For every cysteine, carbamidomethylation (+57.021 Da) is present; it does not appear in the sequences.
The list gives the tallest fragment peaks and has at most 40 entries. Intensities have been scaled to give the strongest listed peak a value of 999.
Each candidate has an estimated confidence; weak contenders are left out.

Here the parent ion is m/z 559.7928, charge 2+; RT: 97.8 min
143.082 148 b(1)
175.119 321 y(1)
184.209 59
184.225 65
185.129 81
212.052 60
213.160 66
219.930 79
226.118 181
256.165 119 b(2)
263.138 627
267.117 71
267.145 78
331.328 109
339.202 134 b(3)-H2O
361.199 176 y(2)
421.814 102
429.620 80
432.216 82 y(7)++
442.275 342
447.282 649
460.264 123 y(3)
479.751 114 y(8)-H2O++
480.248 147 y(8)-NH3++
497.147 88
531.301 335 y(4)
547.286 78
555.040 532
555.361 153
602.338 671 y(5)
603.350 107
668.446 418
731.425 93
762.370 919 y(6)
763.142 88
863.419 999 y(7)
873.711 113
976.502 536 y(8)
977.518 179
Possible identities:
1) [Carbamyl]-VLTCAAVWR	99%
PTMs: carbamylation on the N-terminus | Chemical formula: C49H79N15O13S | Monoisotopic mass: 1117.5702 Da | Mass error: +0.7 ppm | Backbone bonds with an ion: 8 of 8 | Precursor neutral mass: 1117.571 Da | Stretches of unproven order: none

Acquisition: This sample is of Homo sapiens origin. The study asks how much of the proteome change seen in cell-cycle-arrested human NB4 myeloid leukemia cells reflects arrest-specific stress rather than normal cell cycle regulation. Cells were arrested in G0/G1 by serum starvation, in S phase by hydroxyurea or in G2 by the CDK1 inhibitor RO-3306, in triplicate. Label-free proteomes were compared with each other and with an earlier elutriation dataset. Recorded for this sample: strain: NB4; material: cells; medium: RPMI-1640; method: label-free nanoLC-MS/MS, Q Exactive, Top10 HCD. Digestion was done with trypsin. Dissociation method: HCD.